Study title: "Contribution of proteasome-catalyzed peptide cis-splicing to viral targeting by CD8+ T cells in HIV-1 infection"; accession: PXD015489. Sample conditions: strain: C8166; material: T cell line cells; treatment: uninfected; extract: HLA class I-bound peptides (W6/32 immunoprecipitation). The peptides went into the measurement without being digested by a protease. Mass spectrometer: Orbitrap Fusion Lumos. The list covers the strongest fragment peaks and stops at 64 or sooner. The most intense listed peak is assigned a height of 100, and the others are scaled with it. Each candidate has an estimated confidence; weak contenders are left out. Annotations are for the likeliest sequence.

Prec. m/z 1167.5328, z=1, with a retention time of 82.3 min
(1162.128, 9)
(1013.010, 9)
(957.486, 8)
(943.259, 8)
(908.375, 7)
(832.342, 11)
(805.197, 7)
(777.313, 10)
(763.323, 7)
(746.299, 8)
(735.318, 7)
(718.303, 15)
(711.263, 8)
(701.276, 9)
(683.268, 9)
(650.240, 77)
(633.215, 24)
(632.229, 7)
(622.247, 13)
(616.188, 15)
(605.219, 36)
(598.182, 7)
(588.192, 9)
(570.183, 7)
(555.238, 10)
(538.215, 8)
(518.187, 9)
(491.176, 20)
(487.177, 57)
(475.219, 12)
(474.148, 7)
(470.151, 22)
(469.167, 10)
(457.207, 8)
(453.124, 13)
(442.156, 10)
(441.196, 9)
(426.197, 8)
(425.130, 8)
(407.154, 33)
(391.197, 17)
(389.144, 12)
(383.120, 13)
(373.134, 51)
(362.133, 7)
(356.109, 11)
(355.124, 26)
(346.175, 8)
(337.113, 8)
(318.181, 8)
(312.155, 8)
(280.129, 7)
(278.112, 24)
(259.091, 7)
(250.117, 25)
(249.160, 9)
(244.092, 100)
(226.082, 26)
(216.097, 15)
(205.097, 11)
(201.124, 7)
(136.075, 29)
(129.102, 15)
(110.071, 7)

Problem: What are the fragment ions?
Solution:
y1 205.10
y2 318.18
b2 244.09
b3 373.13
b4 487.18
b5 650.24
b6 763.32
b4-H2O 469.17
b4-NH3 470.15
b5-H2O 632.23
b5-NH3 633.22
b6-NH3 746.30
b7-H2O 832.34
a2 216.10
a5 622.25
int IS 201.12
int NY-CO 250.12
int EE 259.09
int NY 278.11
int ENY-H2O 389.14
int NYI 391.20
int ENY 407.15
Y immonium 136.08

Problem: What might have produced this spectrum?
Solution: {"NEENYISLW": "secure"}

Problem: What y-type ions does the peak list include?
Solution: y1 and y2.

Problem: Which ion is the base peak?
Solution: m/z 244.092 represents b2, namely the first 2 residues (NE), charge 1+.

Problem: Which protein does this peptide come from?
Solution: Nucleoporin Nup43 (NUP43, Q8NFH3), residues 39 to 47.

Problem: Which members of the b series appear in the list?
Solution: b2, b3, b4, b5 and b6.